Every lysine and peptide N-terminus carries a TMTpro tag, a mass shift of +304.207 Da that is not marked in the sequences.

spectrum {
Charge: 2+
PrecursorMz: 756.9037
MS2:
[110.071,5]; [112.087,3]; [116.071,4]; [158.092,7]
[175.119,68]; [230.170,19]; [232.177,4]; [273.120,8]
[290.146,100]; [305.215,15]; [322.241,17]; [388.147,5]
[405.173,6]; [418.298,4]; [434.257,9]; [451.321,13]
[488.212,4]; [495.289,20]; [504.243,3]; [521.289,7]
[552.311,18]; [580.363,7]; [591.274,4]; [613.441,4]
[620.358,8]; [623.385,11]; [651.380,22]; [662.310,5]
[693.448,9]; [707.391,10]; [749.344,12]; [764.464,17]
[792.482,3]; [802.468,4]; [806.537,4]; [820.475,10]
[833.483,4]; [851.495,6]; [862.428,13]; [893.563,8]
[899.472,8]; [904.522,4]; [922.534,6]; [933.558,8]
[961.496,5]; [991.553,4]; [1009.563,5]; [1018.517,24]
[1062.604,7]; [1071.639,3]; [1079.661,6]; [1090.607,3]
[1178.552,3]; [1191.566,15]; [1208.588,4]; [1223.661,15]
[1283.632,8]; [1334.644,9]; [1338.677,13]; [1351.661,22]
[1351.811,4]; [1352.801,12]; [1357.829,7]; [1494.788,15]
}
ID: W[Trp->Kynurenin]GVISASVDDR
Estimated confidence: 90%
Modifications: oxidation to kynurenine on W1
Elemental formula: C59[13C]7H106N16[15N]2O22
Monoisotopic mass: 1511.7905 Da
Intensity explained: 59%
Bonds covered: 10 of 10
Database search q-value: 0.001
Protein's organism: Mus musculus
Residues whose order the peaks leave open: none
Labelled peaks:
  112.087 imm(R-NH3)
  158.092 y1-NH3
  175.119 y1
  273.120 y2-NH3
  290.146 y2
  305.215 cleaved tag
  388.147 y3-NH3
  405.173 y3
  495.289 b1
  504.243 y4
  552.311 b2
  591.274 y5
  623.385 a3
  651.380 b3
  662.310 y6
  749.344 y7
  764.464 b4
  833.483 b5-H2O
  851.495 b5
  862.428 y8
  904.522 b6-H2O
  922.534 b6
  961.496 y9
  991.553 b7-H2O
  1009.563 b7
  1018.517 y10
  1223.661 b9
  1338.677 b10

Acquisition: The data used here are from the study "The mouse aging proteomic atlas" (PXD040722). The specimen is from Mus musculus. Enzymatic digestion was performed using trypsin. The data come from Orbitrap Fusion Lumos.